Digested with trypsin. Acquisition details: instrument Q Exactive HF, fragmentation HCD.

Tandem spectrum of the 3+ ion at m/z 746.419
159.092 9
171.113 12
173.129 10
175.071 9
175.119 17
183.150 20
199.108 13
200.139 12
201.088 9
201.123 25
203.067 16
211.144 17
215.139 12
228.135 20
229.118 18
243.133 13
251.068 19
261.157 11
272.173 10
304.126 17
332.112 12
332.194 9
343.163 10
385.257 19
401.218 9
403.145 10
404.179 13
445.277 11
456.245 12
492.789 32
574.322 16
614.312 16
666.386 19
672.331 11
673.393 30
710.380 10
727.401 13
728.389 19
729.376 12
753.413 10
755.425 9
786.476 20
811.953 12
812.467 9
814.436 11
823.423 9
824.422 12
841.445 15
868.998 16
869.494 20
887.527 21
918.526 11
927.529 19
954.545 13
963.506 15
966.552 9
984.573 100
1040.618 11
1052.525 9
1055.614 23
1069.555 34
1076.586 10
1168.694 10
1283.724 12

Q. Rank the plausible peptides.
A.
1. TSQSPILNIDIAPTIVELAGGK (firm, 99%)

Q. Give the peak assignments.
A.
  171.113 internal PT-CO
  183.150 internal PI-CO
  199.108 internal PT
  200.139 internal LN-CO
  201.123 internal ID-CO
  211.144 internal PI
  215.139 internal TI
  228.135 internal LN
  229.118 internal ID
  243.133 internal EL
  261.157 y3
  332.194 y4
  343.163 internal NID
  404.179 b4
  445.277 y5
  456.245 internal LNID
  492.789 y10²⁺
  574.322 y6
  614.312 b6
  666.386 internal PILNID
  673.393 y7
  710.380 b7-NH3
  727.401 b7
  786.476 y8
  812.467 y16²⁺
  823.423 b8-H2O
  824.422 b8-NH3
  841.445 b8
  887.527 y9
  966.552 y10-H2O
  984.573 y10
  1052.525 b10-NH3
  1055.614 y11
  1069.555 b10
  1168.694 y12
  1283.724 y13

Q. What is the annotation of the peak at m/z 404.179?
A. mz=404.179; ion=b4; description=the first 4 residues (TSQS), charge 1+

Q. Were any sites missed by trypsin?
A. No.